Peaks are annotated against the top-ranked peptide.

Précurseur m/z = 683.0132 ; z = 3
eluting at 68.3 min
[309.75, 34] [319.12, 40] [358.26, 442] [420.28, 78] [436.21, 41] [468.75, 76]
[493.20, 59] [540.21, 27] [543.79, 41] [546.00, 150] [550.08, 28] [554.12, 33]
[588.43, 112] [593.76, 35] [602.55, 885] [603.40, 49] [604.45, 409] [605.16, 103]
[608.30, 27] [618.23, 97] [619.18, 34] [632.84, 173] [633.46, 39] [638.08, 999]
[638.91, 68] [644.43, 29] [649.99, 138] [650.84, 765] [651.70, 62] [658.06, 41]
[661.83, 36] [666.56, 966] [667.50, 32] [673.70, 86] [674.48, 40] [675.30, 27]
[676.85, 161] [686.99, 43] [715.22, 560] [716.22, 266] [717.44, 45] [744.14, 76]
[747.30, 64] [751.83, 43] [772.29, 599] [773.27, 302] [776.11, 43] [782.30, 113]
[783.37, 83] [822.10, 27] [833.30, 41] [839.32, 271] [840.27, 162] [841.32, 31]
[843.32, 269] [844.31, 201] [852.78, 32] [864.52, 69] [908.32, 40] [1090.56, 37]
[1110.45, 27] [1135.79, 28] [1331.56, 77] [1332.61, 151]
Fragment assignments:
* 618.23 = y4
* 772.29 = y6 +GP
* 843.32 = y7 +A
* 604.45 = y10²⁺ +AFM(+15.99)
* 852.78 = y14²⁺
* 605.16 = b3 +(+229.16)-LFD
* 839.32 = b5 +M(+15.99)S
* 602.55 = b8²⁺ +AFM(+15.99)
* 638.08 = b9²⁺ +A
* 1332.61 = b10 +G
* 666.56 = b10²⁺
* 593.76 = b8-H2O²⁺
* 358.26 = y5²⁺ or y1-H2O
* 715.22 = y5 or b11²⁺
* 676.85 = precursor-H2O³⁺
* 619.18 = y4 iso1
* 773.27 = y6 iso1
* 840.27 = b5 iso1
Best hit: (+229.16)-LFDM(+15.99)SAFM(+15.99)AGPGNAK(+229.16)
Confidence in the match: 90%
Modified residues: a TMT 6/10/11-plex tag on the N-terminus, oxidation on M4, oxidation on M8 and a TMT 6/10/11-plex tag on K15; Chemical formula: C85[13C]8H145N19[15N]2O26S2; Calculated monoisotopic mass: 2046.0320 Da; Precursor error: -7.0 ppm; Cleavages seen: 7 of 14; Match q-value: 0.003; Source protein: Dystroglycan 1 (DAG1, Q14118); Residues: 235-249; Residues the ladder does not order: F2-D3, M4-S5, A6-M8, G12-K15

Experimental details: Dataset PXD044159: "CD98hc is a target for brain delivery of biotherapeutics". The sample material stems from Homo sapiens. The digest was prepared with trypsin. The instrument was Orbitrap Fusion, and the fragmentation method was CID. MS2 resolution: low (0.5 m/z tolerance).